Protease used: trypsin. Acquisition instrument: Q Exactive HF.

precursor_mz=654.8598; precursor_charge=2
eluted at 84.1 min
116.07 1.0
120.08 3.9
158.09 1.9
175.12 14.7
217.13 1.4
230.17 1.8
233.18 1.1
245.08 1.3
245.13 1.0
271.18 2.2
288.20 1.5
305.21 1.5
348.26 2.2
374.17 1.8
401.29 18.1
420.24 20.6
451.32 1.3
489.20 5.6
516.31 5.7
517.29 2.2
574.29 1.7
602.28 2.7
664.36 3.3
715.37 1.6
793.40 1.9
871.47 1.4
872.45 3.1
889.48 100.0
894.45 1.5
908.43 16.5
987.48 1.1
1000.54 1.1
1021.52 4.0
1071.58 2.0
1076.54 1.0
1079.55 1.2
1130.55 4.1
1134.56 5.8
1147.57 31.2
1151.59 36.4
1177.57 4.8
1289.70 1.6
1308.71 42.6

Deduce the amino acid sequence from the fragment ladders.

With a charge of 2+, the precursor at m/z 654.8598 amounts to 1307.705 Da as a neutral molecule.

For the y series, read from the C-terminus and start from water plus a proton (19.018):
y1 175.12: +156.10 = R
y2 288.20: +113.08 = L/I
y3 401.29: +113.09 = L/I
y4 516.31: +115.02 = D
y? 889.48: +373.17 = an open gap
MH+ - last y ion: 419.23 = D with the terminal +304.21

From a start of one proton (1.007), the b ions read from the N-terminal end:
b1 420.24: +419.23 = D with the terminal +304.21
b2 517.29: +97.05 = P
b3 664.36: +147.07 = F
b4 793.40: +129.04 = E
b5 908.43: +115.03 = D
b6 1021.52: +113.09 = L/I
Going from the last b ion to the whole peptide (MH+ minus water): 269.18 = a gap that may be L/I + R (this step gives no order)

Peptide matched to the spectrum: [+304.2071]-DPFEDLLR, computed mass 1307.705 Da. Note that the steps do not separate L from I.

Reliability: very high
Fragment matches: 120.08 -> imm F | 158.09 -> y_1-NH3 | 175.12 -> y_1 | 217.13 -> internal-PF-CO | 245.08 -> internal-ED | 245.13 -> internal-PF | 271.18 -> y_2-NH3 | 288.20 -> y_2 | 305.21 -> tag ion | 374.17 -> internal-PFE | 401.29 -> y_3 | 420.24 -> b_1 | 489.20 -> internal-PFED | 516.31 -> y_4 | 517.29 -> b_2 | 602.28 -> internal-PFEDL | 664.36 -> b_3 | 715.37 -> internal-PFEDLL | 793.40 -> b_4 | 871.47 -> y_7-H2O | 872.45 -> y_7-NH3 | 889.48 -> y_7 | 908.43 -> b_5 | 1021.52 -> b_6 | 1308.71 -> parent